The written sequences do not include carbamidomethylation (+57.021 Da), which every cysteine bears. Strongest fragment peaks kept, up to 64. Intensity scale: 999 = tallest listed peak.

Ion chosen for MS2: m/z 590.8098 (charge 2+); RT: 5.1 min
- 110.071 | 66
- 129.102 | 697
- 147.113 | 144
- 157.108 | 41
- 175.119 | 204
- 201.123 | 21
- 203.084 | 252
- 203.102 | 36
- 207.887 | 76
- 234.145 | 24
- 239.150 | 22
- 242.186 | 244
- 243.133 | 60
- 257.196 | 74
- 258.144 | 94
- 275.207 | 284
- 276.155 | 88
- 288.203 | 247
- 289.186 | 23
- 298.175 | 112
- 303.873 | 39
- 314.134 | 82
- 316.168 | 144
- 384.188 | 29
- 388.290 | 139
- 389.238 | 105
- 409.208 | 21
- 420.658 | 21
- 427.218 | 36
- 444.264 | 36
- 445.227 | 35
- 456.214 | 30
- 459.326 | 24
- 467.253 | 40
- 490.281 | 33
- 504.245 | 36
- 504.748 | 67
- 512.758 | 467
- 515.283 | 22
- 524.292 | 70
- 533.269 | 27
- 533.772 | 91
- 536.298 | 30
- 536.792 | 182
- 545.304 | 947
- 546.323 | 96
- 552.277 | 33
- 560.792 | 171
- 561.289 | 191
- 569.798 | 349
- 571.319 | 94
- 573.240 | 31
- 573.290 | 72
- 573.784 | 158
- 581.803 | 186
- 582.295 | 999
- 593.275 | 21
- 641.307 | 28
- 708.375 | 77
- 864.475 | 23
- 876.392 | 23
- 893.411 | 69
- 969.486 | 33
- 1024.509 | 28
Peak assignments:
y1 +R 175.119
y2 +L 288.203
y5 +PGE 571.319
y6 +H 708.375
y7 +R 864.475
y8 +C 1024.509
y8(2+) 512.758
b7 893.411
y1-H2O 157.108
y8-NH3(2+) 504.245
b3-NH3 456.214
b4-NH3 593.275
b7-NH3 876.392
p-H2O(2+) 581.803
p-NH3(2+) 582.295
immonium H 110.071
Putative peptide: RCRHPGELR
Estimated probability: 0.99
Modifications: only the fixed ones
Molecular formula: C47H81N21O13S
Calculated mass: 1179.6043 Da
Error: +0.6 ppm
Intensity explained: 32%
Species: Homo sapiens
Neutral mass: 1179.605 Da
Order not shown by the fragments: P5-E7

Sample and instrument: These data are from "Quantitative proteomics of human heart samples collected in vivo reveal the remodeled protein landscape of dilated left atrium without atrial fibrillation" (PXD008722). organism=Homo sapiens. The digest was prepared with trypsin. The instrument in this experiment was Q Exactive; ions were fragmented by HCD.